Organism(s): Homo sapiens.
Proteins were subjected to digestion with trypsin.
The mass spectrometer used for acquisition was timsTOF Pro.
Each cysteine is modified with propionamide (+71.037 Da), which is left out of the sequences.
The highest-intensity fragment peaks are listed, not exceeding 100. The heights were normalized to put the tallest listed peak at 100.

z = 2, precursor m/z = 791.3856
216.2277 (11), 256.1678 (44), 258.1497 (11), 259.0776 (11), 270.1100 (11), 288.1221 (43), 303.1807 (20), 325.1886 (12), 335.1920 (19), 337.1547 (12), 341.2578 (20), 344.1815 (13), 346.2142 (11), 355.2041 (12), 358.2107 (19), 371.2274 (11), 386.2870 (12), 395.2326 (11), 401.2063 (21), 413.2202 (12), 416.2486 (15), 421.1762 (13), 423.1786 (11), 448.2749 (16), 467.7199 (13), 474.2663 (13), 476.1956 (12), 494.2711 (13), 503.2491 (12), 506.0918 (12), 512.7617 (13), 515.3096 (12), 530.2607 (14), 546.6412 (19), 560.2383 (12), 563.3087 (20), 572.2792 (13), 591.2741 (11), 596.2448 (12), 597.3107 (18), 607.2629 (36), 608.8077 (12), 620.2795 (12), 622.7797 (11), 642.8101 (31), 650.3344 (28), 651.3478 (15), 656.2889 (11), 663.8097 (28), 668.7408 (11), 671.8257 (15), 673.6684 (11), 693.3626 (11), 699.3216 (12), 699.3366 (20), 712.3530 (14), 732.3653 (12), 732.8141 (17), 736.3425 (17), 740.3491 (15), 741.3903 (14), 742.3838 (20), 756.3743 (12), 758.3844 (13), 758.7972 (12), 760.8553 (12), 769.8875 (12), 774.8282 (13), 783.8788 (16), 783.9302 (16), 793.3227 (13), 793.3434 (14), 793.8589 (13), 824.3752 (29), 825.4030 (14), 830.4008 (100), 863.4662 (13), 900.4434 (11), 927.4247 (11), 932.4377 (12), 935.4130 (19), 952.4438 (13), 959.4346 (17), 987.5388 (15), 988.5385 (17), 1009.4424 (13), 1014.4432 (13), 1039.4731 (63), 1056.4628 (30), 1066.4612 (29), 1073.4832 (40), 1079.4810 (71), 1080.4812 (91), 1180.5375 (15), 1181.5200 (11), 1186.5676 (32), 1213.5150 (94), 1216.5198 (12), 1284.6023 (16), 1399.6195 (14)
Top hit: ALAICSQCSDISTK (confidence 99%)
Formula: C64H112N18O24S2
Monoisotopic mass: 1580.7538 Da
Precursor error: +1.8 ppm
Backbone bonds with an ion: 10 of 13
Protein: RNA-binding protein RO60 (RO60, P10155)
Precursor neutral mass: 1580.757 Da
Termini: one end was not made by the enzyme
Stretches of unproven order: A1-L2, S12-K14
Ion assignments: 256.1678 [b3]; 335.1920 [y3]; 448.2749 [y4]; 467.7199 [y8-H2O(2+)]; 563.3087 [y5]; 607.2629 [y10(2+)]; 650.3344 [y6]; 663.8097 [y11(2+)]; 699.3216 [y12(2+)]; 758.3844 [b7]; 824.3752 [y7]; 932.4377 [b8]; 935.4130 [y8-NH3]; 952.4438 [y8]; 1039.4731 [y9]; 1213.5150 [y10]